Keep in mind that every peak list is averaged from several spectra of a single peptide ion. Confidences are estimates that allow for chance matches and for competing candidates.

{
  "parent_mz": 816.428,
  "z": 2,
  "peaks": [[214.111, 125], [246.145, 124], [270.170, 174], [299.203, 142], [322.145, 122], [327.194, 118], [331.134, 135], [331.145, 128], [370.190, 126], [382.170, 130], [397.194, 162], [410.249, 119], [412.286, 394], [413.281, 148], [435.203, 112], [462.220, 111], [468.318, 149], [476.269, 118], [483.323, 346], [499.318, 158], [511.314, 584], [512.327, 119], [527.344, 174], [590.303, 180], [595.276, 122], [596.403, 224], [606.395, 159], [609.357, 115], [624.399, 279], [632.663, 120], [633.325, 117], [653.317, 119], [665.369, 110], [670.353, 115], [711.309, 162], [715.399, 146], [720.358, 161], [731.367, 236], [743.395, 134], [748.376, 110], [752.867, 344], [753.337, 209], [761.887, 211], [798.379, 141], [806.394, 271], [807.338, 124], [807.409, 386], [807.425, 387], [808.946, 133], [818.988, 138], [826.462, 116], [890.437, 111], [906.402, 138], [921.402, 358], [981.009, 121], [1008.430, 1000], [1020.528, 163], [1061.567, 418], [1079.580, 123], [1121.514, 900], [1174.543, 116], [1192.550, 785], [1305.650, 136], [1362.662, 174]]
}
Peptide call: IGVGLALSDSENSEIK [firm]
Chemical formula: C69H118N18O27
Theoretical neutral mass: 1630.8414 Da
Bonds covered: 10 of 15
Stretches of unproven order: I1-G2, S10-E11, S13-K16
Identified fragments:
* 476.269 = y4
* 590.303 = y5
* 806.394 = y7
* 921.402 = y8
* 1008.430 = y9
* 1121.514 = y10
* 1192.550 = y11
* 1305.650 = y12
* 653.317 = y12++
* 1362.662 = y13
* 731.367 = y14++
* 270.170 = b3
* 327.194 = b4
* 511.314 = b6
* 624.399 = b7
* 826.462 = b9
* 1174.543 = y11-H2O
* 606.395 = b7-H2O
* 299.203 = a4
* 483.323 = a6
* 596.403 = a7
* 807.425 = prec-H2O++
* 214.111 = internal GVG

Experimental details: The sample material stems from Zea mays. The fragmentation method was CID.